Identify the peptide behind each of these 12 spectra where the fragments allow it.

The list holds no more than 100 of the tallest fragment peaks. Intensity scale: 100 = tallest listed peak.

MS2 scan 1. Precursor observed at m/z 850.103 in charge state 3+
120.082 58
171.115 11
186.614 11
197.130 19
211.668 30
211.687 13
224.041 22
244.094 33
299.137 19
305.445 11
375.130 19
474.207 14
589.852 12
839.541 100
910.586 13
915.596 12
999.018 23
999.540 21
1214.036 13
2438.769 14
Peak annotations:
y8: 839.541
y9: 910.586
b3: 244.094
b4: 375.130
b5: 474.207
y13-H2O^2: 589.852
PV internal: 197.130
immonium F: 120.082
First choice: GADMVFVTAGMGGGTGTGAAPVIAQIAK [60%]

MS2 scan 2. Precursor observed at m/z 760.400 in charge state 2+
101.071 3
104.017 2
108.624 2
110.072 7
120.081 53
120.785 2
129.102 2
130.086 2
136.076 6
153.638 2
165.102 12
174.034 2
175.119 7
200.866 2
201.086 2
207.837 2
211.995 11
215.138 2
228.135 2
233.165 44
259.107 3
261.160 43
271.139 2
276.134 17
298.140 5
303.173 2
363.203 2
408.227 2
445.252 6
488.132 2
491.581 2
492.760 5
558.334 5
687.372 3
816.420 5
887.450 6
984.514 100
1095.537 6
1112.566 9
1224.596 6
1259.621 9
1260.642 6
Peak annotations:
y1: 175.119
y3: 303.173
y5: 445.252
y6: 558.334
y7: 687.372
y8: 816.420
y9: 887.450
y10: 984.514
y10^2: 492.760
y11: 1112.566
y12: 1259.621
b2: 261.160
b3: 408.227
y11-NH3: 1095.537
a2: 233.165
AE internal: 201.086
AAGA internal: 271.139
FQ internal: 276.134
PAE internal: 298.140
immonium Q: 101.071
immonium F: 120.081
First choice: FIFQPAEEIAAGAR [99%]
Theoretical neutral mass: 1518.7831 Da

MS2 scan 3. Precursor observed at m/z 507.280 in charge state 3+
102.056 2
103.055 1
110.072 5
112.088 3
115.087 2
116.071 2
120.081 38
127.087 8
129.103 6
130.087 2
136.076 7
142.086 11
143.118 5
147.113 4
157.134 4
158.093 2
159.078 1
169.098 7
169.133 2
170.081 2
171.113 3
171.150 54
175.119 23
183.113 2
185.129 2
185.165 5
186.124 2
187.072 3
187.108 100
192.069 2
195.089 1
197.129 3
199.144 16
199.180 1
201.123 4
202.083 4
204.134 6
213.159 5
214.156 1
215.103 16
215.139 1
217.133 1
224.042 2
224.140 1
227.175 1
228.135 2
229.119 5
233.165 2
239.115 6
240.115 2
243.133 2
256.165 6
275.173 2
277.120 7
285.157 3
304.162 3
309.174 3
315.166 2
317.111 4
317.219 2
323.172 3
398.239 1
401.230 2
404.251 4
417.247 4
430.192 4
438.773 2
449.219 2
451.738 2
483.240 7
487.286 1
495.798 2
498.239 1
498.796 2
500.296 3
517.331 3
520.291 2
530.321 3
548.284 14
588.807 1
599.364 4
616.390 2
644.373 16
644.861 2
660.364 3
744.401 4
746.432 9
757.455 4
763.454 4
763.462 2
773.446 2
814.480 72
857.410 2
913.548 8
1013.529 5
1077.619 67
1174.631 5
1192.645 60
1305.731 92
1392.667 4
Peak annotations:
y1: 175.119
y5: 616.390
y6: 763.454
y7^2: 438.773
y8^2: 495.798
y9: 1077.619
y10: 1192.645
y11: 1305.731
b2: 215.103
y1-NH3: 158.093
y3-NH3: 401.230
y4-NH3: 500.296
y5-NH3: 599.364
y6-NH3: 746.432
y8-NH3^2: 487.286
y10-H2O: 1174.631
y11-NH3^2: 644.861
a2: 187.108
VV-CO internal: 171.150
VI-CO internal: 185.165
VV internal: 199.144
ID-CO internal: 201.123
SN internal: 202.083
VI internal: 213.159
NI internal: 228.135
ID internal: 229.119
SNI internal: 315.166
DSN internal: 317.111
IDSN internal: 430.192
immonium R-NH3: 112.088
immonium F: 120.081
First choice: DVIDSNIFVVSRR [99%]
Theoretical neutral mass: 1518.8154 Da

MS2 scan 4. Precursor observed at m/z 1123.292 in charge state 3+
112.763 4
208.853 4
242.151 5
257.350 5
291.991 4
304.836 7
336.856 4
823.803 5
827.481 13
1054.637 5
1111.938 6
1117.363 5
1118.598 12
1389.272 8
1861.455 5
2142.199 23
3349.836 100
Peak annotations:
y8: 827.481
y10: 1054.637
y20: 2142.199
b2: 242.151
First choice: QLVNHGHILVDGSRVDIPSYLVKPGQTIGVR [60%]

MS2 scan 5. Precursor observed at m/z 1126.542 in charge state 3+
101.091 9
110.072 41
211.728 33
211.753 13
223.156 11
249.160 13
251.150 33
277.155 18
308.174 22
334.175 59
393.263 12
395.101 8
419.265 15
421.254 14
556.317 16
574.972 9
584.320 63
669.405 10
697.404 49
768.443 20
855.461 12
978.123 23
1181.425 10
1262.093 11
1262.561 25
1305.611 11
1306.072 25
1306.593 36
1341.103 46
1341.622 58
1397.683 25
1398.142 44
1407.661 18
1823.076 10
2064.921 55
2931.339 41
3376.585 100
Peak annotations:
y12: 1407.661
y18: 2064.921
y22^2: 1262.093
y23^2: 1305.611
y24^2: 1341.103
y26: 2931.339
b2: 277.155
b3: 334.175
b5: 584.320
b6: 697.404
b7: 768.443
b8: 855.461
a2: 249.160
a6: 669.405
IH-CO internal: 223.156
IH internal: 251.150
GIH internal: 308.174
LGIH internal: 421.254
immonium H: 110.072
First choice: YLGIHIASPVFDGAREEDVWETLEEAGMSR [90%]
Theoretical neutral mass: 3376.6034 Da

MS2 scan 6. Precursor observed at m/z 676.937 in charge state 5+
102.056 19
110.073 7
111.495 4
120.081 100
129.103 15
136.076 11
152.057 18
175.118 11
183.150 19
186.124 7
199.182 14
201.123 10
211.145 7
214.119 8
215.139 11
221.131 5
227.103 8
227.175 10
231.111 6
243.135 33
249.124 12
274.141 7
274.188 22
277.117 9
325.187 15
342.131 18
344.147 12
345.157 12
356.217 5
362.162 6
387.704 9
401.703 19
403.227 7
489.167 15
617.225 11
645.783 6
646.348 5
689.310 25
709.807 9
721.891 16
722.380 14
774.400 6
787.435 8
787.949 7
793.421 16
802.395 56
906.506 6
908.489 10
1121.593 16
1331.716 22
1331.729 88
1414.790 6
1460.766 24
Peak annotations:
y1: 175.118
y2: 274.188
y3: 403.227
y5: 646.348
y6: 793.421
y7: 906.506
y9: 1121.593
y11: 1331.729
y12: 1460.766
y13^2: 787.435
y15^2: 908.489
b3: 362.162
b7: 689.310
b7^2: 345.157
b8: 802.395
b8^2: 401.703
b12^2: 645.783
b13^2: 709.807
y12-H2O^2: 721.891
y12-NH3^2: 722.380
b3-H2O: 344.147
a8: 774.400
LP-CO internal: 183.150
NV-CO internal: 186.124
LI-CO internal: 199.182
LP internal: 211.145
NV internal: 214.119
TL internal: 215.139
PE internal: 227.103
LI internal: 227.175
EL internal: 243.135
FE-CO internal: 249.124
FE internal: 277.117
PLN internal: 325.187
PED internal: 342.131
ELI internal: 356.217
PEDM[+15.9949] internal: 489.167
PEDM[+15.9949]Q internal: 617.225
immonium E: 102.056
immonium H: 110.073
immonium F: 120.081
First choice: SHHNVGGLPEDM[+15.9949]QFELIEPLNTLFKDEVR [99%]
Theoretical neutral mass: 3379.6507 Da

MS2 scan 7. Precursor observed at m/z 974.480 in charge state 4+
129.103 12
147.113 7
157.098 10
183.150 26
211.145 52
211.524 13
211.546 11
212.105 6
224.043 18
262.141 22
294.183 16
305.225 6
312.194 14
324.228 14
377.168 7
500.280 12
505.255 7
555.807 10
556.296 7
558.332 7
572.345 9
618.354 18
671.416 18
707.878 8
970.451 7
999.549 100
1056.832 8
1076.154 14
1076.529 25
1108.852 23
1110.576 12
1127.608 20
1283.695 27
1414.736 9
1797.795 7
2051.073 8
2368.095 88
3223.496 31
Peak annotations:
y1: 147.113
y2: 262.141
y3: 377.168
y4: 505.255
y5: 618.354
y9: 999.549
y9^2: 500.280
y10: 1127.608
y12: 1283.695
y13: 1414.736
y13^2: 707.878
b2: 211.145
b3: 324.228
b5: 572.345
b6: 671.416
b17^2: 970.451
b21: 2368.095
y1-H2O: 129.103
y10-NH3: 1110.576
a2: 183.150
VG internal: 157.098
PN internal: 212.105
PIT-H2O internal: 294.183
PIT internal: 312.194
PITFV internal: 558.332
First choice: LPITFVGPM[+15.9949]ENHDRSDNIGEEIMGVQPNAVLKDDK [90%]
Theoretical neutral mass: 3893.8928 Da

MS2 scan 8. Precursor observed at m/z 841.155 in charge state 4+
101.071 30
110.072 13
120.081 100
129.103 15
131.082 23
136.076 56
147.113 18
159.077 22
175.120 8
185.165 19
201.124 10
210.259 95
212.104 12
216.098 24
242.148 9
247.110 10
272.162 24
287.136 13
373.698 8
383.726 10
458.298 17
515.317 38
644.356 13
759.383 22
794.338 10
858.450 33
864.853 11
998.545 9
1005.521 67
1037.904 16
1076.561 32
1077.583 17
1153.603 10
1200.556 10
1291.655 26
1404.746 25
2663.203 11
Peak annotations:
y1: 147.113
y4: 458.298
y5: 515.317
y6: 644.356
y7: 759.383
y8: 858.450
y9: 1005.521
y10: 1076.561
y12: 1291.655
y13: 1404.746
b2: 159.077
b3: 272.162
y1-H2O: 129.103
b16-NH3^2: 864.853
a2: 131.082
IS internal: 201.124
SQ internal: 216.098
SQA internal: 287.136
immonium Q: 101.071
immonium H: 110.072
immonium F: 120.081
immonium Y: 136.076
First choice: SAIANAEHNYEMDANNLVISQAFVDEGPTLK [90%]
Theoretical neutral mass: 3360.5932 Da

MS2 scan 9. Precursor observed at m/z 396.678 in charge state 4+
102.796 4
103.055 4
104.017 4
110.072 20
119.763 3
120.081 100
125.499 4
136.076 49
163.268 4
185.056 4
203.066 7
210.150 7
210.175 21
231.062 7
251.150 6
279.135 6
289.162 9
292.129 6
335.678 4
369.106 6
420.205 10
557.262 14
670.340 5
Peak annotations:
y3: 289.162
y4: 420.205
y5: 557.262
y5^2: 279.135
y6: 670.340
y6^2: 335.678
b2: 231.062
a2: 203.066
LH internal: 251.150
GAY internal: 292.129
immonium H: 110.072
immonium F: 120.081
immonium Y: 136.076
First choice: DDSSAFGAYLHMGGR [90%]
Theoretical neutral mass: 1582.6834 Da

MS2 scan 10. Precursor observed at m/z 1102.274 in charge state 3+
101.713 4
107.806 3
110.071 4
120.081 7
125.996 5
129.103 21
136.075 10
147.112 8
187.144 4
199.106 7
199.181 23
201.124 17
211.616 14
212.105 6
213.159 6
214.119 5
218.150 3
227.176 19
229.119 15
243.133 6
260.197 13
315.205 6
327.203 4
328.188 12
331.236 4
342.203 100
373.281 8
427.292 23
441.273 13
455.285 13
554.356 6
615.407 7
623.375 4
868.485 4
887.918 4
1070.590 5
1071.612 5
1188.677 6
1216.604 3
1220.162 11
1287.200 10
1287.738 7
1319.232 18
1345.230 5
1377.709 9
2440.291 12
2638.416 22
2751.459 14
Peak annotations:
y2: 260.197
y3: 373.281
y3^2: 187.144
y5: 615.407
y22^2: 1220.162
y25: 2751.459
b2: 227.176
b3: 342.203
b4: 455.285
b5: 554.356
a2: 199.181
a4: 427.292
PT internal: 199.106
TV internal: 201.124
NP internal: 212.105
IV internal: 213.159
VN internal: 214.119
ID internal: 229.119
IE internal: 243.133
IVN internal: 327.203
DIV internal: 328.188
IDIV internal: 441.273
First choice: LIDIVNPTPQTVDALM[+15.9949]RLDLPSGVDIEIKL [90%]
Theoretical neutral mass: 3303.8000 Da

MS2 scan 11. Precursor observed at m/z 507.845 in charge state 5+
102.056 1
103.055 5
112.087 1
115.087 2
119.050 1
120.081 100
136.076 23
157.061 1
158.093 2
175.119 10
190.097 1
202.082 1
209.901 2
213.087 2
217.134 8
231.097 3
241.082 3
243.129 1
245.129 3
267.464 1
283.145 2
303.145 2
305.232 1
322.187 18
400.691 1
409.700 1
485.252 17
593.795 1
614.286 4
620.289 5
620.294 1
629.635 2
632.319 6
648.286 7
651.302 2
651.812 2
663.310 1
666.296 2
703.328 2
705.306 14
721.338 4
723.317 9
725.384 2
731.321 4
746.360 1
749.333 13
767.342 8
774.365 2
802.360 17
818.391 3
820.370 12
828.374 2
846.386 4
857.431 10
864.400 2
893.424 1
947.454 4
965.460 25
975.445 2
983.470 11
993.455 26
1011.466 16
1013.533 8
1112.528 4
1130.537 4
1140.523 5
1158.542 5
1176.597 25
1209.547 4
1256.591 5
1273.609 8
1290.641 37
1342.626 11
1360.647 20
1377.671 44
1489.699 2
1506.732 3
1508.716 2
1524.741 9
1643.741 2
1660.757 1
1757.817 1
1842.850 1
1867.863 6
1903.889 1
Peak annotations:
y1: 175.119
y2: 322.187
y3: 485.252
y3^2: 243.129
y4: 632.319
y6: 857.431
y7: 1013.533
y8: 1176.597
y9: 1290.641
y10: 1377.671
y11: 1524.741
b6: 666.296
b7: 767.342
b8: 864.400
b9: 1011.466
b10: 1158.542
b16: 1903.889
y1-NH3: 158.093
y9-NH3: 1273.609
y10-NH3: 1360.647
y11-H2O: 1506.732
y18-NH3^2: 1130.537
b2-H2O: 241.082
b6-H2O: 648.286
b7-H2O: 749.333
b8-H2O: 846.386
b9-H2O: 993.455
b10-H2O: 1140.523
b11-H2O^2: 614.286
b14-H2O: 1660.757
b15-H2O: 1757.817
a1: 102.056
a2: 231.097
a9: 983.470
SN internal: 202.082
PF-CO internal: 217.134
PF internal: 245.129
immonium R-NH3: 112.087
immonium F: 120.081
immonium Y: 136.076
First choice: EEGGRHTPFFSNYRPQFYFR [99%]
Theoretical neutral mass: 2534.1880 Da

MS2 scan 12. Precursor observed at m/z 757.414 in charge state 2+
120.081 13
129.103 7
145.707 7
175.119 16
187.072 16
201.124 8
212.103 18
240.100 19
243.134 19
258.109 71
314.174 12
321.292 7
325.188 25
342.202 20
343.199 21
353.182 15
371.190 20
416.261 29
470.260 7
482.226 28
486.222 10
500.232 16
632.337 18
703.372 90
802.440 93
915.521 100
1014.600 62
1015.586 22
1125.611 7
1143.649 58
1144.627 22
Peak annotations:
y1: 175.119
y4: 416.261
y6: 632.337
y7: 703.372
y8: 802.440
y9: 915.521
y10: 1014.600
y11: 1143.649
b2: 187.072
b3: 258.109
b4: 371.190
b5: 500.232
y11-H2O: 1125.611
b3-H2O: 240.100
b4-H2O: 353.182
b5-H2O: 482.226
a4: 343.199
IE internal: 243.134
IEV internal: 342.202
First choice: EGAIEVLVATDVAAR [99%]
Theoretical neutral mass: 1512.8148 Da

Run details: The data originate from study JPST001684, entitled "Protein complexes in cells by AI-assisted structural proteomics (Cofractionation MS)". Organism(s): Bacillus subtilis subsp. subtilis str. 168. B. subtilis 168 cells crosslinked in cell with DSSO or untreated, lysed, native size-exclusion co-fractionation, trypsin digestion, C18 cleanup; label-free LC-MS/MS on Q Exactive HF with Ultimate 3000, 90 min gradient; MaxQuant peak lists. Protease used: trypsin.